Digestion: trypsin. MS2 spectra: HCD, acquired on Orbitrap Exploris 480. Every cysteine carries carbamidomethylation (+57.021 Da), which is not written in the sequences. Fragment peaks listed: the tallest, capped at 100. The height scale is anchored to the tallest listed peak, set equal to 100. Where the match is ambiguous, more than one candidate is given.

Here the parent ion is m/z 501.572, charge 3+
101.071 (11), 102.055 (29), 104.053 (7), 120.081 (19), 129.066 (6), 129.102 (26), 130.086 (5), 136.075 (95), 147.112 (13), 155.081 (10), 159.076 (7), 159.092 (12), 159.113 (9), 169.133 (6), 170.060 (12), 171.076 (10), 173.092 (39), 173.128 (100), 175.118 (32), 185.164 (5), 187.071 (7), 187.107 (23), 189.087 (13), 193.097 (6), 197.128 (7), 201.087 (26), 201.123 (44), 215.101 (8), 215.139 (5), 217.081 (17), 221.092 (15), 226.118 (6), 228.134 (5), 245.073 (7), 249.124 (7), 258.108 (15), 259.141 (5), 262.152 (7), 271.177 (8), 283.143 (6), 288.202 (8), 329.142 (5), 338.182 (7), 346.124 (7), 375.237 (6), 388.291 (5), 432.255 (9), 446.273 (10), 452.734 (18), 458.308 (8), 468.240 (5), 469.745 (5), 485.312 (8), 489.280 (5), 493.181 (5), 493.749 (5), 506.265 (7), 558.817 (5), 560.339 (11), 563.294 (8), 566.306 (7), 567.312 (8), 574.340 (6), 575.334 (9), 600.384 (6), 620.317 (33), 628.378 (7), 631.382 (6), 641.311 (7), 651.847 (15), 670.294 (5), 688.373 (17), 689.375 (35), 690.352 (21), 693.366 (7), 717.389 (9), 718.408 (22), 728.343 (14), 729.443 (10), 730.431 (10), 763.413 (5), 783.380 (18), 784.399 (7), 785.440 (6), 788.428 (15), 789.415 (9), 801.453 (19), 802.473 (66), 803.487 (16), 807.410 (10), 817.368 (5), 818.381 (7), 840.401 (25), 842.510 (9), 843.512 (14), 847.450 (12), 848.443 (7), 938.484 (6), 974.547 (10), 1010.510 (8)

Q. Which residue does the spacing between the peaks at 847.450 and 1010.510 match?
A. Between the peaks lies a gap of 163.060, matching tyrosine (Y), for which the residue mass is 163.063.

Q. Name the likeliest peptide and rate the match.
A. TDEFYESAGDLKK
How sure: 99%

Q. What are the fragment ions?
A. imm. E 102.06 | imm. F 120.08 | y1-H2O 129.10 | y1-NH3 130.09 | imm. Y 136.08 | y1 147.11 | a2 189.09 | b2 217.08 | b3 346.12 | y3 388.29 | y4-H2O 485.31 | y5 560.34 | y6 631.38 | y7 718.41 | y8 847.45 | y9 1010.51

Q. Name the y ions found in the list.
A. y1, y3, y5, y6, y7, y8 and y9.

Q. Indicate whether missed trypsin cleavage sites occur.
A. 1 altogether: after K12.

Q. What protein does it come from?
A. 6-phosphogluconate dehydrogenase, decarboxylating (gnd, Q1MFH7, Rhizobium johnstonii), residues 46 to 58 (other genes whose proteins hold it: 8).

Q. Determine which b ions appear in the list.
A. b2 and b3.